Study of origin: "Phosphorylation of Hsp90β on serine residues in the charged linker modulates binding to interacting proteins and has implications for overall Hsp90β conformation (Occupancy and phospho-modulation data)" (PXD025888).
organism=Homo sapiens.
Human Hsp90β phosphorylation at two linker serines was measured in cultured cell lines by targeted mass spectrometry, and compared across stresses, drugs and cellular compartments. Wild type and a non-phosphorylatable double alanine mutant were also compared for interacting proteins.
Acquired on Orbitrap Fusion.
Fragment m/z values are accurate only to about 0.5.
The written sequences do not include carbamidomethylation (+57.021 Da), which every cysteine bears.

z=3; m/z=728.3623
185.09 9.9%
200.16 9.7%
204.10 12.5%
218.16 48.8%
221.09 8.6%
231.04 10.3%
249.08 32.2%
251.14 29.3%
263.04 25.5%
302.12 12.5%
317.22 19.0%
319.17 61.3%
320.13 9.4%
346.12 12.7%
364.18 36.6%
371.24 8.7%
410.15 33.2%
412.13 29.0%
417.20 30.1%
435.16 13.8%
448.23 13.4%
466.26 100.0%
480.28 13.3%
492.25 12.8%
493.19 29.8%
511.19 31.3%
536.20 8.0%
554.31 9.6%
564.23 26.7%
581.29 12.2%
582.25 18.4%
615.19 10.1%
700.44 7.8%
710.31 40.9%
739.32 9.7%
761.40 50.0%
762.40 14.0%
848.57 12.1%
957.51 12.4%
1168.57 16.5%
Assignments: none
Peptide: no confident match
Precursor neutral mass: 2182.065 Da